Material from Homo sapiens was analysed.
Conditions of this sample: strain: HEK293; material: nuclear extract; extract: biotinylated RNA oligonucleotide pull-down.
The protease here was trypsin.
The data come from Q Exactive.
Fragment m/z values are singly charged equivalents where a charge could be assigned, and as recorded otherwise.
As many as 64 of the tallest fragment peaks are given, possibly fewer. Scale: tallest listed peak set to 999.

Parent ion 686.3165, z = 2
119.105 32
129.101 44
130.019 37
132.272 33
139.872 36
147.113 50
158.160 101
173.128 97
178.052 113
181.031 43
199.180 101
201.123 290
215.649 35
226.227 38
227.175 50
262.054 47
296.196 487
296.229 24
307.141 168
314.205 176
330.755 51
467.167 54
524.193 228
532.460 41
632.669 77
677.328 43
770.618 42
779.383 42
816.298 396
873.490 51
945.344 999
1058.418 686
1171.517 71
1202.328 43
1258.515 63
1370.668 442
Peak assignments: y1 +K 147.113, y2 +C[+57.0215] 307.141, y3 +C[+57.0215] 467.167, y4 +G 524.193, y6 +EY 816.298, y7 +E 945.344, y8 +L 1058.418, y9 +L 1171.517, b2 +LS 201.123, b3 +L 314.205, y1-H2O 129.101, b3-H2O 296.196, a2 173.128, int. LL-CO 199.180, int. LL 227.175
Match: LSLLEEYGC[+57.0215]C[+57.0215]K
Conf.: 0.99
Not ruled out: none close
Theoretical neutral mass: 1370.6210 Da
Precursor mass error: -1.9 ppm
Cleavages seen: 8 of 10
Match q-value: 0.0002
Stretches of unproven order: L1-S2, E6-Y7